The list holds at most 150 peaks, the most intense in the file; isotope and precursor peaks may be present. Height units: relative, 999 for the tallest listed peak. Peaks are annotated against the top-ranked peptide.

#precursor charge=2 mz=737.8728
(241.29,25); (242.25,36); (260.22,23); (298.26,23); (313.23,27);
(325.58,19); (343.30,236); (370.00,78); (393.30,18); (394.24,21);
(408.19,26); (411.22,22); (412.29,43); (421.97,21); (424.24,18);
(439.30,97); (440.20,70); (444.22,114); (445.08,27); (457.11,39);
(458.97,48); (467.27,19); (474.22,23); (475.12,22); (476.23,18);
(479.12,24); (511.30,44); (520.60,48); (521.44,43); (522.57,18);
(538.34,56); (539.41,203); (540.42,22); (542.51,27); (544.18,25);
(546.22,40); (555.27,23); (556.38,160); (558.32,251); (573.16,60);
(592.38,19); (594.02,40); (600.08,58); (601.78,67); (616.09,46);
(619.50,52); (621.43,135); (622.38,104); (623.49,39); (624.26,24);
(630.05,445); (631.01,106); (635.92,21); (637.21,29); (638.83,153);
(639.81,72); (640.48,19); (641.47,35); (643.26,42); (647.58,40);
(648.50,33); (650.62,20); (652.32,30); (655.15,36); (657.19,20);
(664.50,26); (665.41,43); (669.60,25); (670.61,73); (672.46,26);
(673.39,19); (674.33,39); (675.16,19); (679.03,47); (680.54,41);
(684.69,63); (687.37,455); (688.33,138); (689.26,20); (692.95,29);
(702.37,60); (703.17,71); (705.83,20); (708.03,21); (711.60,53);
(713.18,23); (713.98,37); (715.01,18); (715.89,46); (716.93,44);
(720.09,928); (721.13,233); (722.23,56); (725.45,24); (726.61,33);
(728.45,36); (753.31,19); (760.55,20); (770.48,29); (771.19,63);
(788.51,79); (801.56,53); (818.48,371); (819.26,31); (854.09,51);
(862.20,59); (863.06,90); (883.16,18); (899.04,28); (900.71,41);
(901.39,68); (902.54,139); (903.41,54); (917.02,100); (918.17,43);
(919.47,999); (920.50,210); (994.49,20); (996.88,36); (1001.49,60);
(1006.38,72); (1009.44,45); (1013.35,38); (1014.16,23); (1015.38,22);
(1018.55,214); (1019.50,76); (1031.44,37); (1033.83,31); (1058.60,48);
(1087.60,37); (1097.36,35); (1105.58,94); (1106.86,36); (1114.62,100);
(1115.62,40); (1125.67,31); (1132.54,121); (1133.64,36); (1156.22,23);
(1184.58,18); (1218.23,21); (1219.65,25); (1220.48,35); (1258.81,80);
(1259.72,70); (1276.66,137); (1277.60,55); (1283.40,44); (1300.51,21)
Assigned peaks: -
Leading candidate: unassigned
Precursor neutral mass: 1473.731 Da

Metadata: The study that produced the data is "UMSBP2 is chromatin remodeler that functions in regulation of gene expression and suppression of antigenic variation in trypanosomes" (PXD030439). The sample analysed here came from Trypanosoma brucei. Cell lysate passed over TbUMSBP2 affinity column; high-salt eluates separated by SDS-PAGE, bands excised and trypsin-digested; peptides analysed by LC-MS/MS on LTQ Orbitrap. The sample: material: cell lysate; treatment: affinity pull-down with TbUMSBP2 bait; extract: high-salt eluate, SDS-PAGE gel band, tryptic digest. The proteins underwent trypsin digestion. Data were collected with CID fragmentation on LTQ Orbitrap. Expect fragment mass errors of up to 0.5 m/z.